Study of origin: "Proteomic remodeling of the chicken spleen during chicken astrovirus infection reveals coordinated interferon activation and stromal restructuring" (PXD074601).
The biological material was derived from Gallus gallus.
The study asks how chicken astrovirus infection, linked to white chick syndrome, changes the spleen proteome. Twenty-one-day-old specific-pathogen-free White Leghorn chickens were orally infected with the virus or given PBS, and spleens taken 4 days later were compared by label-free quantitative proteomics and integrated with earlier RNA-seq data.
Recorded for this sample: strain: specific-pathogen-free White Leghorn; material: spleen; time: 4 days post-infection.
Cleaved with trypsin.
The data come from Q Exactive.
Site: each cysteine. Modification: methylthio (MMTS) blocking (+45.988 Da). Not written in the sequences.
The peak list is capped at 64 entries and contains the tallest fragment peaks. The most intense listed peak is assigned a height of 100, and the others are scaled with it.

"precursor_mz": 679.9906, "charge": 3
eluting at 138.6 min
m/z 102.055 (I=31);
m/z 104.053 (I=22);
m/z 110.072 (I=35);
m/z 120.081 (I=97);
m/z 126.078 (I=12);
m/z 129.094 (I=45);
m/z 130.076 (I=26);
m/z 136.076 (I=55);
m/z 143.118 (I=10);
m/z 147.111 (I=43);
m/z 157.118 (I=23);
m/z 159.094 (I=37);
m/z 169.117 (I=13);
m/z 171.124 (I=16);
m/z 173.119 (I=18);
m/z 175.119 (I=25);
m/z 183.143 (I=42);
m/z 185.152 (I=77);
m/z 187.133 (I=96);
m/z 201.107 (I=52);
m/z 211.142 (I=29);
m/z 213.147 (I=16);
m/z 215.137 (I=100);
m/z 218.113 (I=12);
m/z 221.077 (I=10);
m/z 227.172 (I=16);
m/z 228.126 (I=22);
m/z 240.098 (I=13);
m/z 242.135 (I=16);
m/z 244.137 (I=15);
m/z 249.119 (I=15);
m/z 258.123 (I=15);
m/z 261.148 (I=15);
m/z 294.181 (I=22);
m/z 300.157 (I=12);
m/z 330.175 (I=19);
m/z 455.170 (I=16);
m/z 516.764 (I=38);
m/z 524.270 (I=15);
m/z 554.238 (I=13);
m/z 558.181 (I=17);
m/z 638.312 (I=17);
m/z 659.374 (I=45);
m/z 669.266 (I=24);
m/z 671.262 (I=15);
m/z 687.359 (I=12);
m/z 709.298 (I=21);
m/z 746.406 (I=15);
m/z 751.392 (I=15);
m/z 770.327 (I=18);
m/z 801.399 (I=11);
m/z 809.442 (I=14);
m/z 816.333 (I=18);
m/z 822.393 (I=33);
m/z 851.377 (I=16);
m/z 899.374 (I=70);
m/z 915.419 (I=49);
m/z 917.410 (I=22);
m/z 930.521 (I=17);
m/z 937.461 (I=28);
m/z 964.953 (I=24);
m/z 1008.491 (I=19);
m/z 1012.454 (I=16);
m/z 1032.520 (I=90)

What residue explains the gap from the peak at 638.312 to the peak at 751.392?
The separation is 113.080, consistent with leucine or isoleucine (L/I) at residue mass 113.084.

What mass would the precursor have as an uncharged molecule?
Subtract 1.00728 from the m/z and multiply the result by 3: 2036.950 Da.

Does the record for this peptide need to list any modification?
Nope.

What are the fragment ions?
120.081 immonium F, 899.374 b8-H2O, 147.111 y1, 110.072 immonium H, 102.055 immonium E, 937.461 y8, 669.266 b6, 294.181 y2, 104.053 immonium M, 1008.491 y9, 816.333 b7, 638.312 y5, 455.170 b4, 1012.454 b9-H2O, 524.270 y4, 751.392 y6, 554.238 b5, 300.157 LAD internal

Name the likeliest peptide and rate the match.
#1 MHDAVDFTLADAINTEFK [99%]